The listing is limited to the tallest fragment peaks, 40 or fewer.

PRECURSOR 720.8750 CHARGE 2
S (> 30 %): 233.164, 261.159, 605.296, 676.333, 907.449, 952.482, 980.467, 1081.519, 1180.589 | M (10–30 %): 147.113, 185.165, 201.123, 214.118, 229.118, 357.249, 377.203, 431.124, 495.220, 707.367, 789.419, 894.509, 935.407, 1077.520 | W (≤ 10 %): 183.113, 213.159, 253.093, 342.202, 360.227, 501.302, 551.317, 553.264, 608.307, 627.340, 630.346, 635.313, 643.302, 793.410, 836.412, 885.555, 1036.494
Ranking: {"FLVEYIAPMTEK": 0.99}
Share of listed intensity explained: 69%; Measured neutral mass: 1439.735 Da; Order not fixed by the main ion series: F1-L2, P8-M9, T10-E11
What each peak is:
147.113: y1
185.165: internal LV-CO
201.123: internal VE-CO
213.159: internal LV
229.118: internal VE
233.164: a2
261.159: b2
342.202: internal LVE
360.227: b3
377.203: y3
605.296: y5
676.333: y6
789.419: y7
952.482: y8
1081.519: y9
1180.589: y10

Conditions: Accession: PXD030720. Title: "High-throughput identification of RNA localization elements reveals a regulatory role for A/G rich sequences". The sample was prepared from Mus musculus. Conditions of this sample: material: RNA pull-down eluate from differentiated neuronal cell lysate; extract: desthiobiotinylated RNA affinity purification. Proteins were proteolysed with trypsin. Acquired on Q Exactive HF. Fragment peaks have been charge-reduced to 1+ wherever their charge could be determined.